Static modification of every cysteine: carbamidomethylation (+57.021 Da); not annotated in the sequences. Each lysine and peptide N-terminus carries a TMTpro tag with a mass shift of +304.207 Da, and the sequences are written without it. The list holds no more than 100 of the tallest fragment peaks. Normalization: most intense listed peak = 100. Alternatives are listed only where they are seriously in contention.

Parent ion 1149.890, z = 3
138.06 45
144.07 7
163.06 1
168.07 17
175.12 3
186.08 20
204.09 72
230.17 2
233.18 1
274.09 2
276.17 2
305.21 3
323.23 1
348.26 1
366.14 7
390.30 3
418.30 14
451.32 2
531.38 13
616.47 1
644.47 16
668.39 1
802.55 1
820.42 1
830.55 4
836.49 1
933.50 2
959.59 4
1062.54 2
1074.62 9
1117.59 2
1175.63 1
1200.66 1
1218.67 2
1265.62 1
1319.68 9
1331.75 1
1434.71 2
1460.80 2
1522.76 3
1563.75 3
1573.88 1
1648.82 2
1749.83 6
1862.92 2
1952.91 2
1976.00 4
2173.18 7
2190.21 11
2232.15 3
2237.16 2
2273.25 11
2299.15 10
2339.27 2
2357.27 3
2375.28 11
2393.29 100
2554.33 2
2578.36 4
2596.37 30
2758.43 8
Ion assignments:
- HexNAc fragment oxonium, 138.06
- HexNAc fragment oxonium, 144.07
- HexNAc-2H2O oxonium, 168.07
- y(1), 175.12
- HexNAc-H2O oxonium, 186.08
- HexNAc oxonium, 204.09
- y(2), 276.17
- whole tag, 305.21
- HexHexNAc oxonium, 366.14
- a(1), 390.30
- b(1), 418.30
- b(2), 531.38
- a(3), 616.47
- b(3), 644.47
- a(4), 802.55
- b(4), 830.55
- b(5), 959.59
- b(6), 1074.62
- b(8)-18, 1200.66
- b(8), 1218.67
- b(9), 1331.75
- b(10), 1460.80
- b(11), 1573.88
- Y0, 2190.21
- Y1, 2393.29
- Y2, 2596.37
- Y3, 2758.43
Call: ILIWEDGSLEINN(+1257.45)ITR
Est. probability: 90%
Other contenders: none found
Molecular formula: C140[13C]7H240N26[15N]2O65
Calculated mass: 3446.6511 Da
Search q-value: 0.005
Residues the ladder does not order: G7-S8, N12-I14

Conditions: Sample species: Rattus norvegicus. Sample details: material: hippocampus; time: aged (70 weeks old at start); tmt mix: ethanol gavage and water gavage rats; fraction: 4. Enzymatic digestion was performed using trypsin. The mass spectrometer used for acquisition was Q Exactive HF.